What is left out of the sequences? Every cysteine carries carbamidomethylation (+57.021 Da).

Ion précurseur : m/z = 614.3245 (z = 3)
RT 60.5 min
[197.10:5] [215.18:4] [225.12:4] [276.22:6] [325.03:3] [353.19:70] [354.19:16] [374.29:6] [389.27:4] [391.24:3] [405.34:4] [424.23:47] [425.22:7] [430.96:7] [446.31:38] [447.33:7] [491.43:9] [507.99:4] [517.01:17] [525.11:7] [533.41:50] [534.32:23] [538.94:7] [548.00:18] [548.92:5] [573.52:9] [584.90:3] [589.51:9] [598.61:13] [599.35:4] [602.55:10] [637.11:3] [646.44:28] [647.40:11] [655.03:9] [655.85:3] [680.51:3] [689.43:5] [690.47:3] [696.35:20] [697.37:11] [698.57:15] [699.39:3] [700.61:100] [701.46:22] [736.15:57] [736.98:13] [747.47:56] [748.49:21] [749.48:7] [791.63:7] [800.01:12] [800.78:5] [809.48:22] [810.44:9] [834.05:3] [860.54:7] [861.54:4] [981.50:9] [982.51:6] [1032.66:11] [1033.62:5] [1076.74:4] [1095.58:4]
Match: EHAMGGIIN[Deamidated]GITLSGLTR, 0.95
Chemical formula: C78H133N23O26S
Mass error: +0.2 ppm
Share of listed intensity explained: 52%
Backbone bonds with an ion: 10 of 17
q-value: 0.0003
Measured neutral mass: 1839.952 Da
Order not fixed by the main ion series: E1-I7, N9-G10
Assignments: y2 (276.22), y7++ (374.29), y3 (389.27), b8++ (405.34), y8++ (430.96), y4 (446.31), y4 iso1 (447.33), b10++ (491.43), y10++ (517.01), y5 (533.41), y5 iso1 (534.32), b11++ (548.00), y11++ (573.52), b12-H2O++ (589.51), b12++ (598.61), y6 (646.44), y6 iso1 (647.40), b13++ (655.03), b14-H2O++ (689.43), b7 (696.35), b7 iso1 (697.37), b14++ (698.57), y7 (747.47), y7 iso1 (748.49), b8 (809.48), b8 iso1 (810.44), b17++ (834.05), y8 (860.54), y8 iso1 (861.54), b10 (981.50), b10 iso1 (982.51), y10 (1032.66), y10 iso1 (1033.62)

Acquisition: Biological source: Cutibacterium granulosum DSM 20700. The proteins underwent trypsin digestion. Acquisition: CID on Orbitrap Fusion Lumos. Fragments were measured at unit resolution, so match them within 0.5 m/z.